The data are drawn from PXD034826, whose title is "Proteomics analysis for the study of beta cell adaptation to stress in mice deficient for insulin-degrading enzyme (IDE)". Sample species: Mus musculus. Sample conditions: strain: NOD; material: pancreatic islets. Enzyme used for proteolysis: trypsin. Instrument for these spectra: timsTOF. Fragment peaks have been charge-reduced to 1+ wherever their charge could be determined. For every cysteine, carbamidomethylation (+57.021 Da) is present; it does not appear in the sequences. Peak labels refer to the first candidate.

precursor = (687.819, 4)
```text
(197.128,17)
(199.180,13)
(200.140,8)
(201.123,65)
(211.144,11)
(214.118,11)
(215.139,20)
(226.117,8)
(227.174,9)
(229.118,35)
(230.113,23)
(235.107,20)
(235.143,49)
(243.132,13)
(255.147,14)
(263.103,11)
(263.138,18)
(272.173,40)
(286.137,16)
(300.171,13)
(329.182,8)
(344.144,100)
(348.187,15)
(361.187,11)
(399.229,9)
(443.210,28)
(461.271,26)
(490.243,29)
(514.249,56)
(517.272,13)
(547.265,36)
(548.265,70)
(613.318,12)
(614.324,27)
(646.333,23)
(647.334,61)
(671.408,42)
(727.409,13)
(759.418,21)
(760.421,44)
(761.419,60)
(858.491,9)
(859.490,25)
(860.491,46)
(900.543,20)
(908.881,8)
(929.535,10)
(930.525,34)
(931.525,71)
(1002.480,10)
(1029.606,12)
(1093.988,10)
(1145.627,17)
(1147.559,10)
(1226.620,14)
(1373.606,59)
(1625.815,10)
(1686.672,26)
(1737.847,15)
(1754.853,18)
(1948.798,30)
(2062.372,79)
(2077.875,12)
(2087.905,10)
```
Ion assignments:
235.143 → a(2)
263.138 → b(2)
348.187 → y(3)
461.271 → y(4)
671.408 → y(6)
1093.988 → y(18)^2+
1948.798 → b(15)
2077.875 → b(16)
2087.905 → y(17)
First choice: YVWLVYEQEQPLSCDEPILSNK with a calcium ion in place of two protons (+37.947 Da); the site is not settled 40%
Measured neutral mass: 2747.247 Da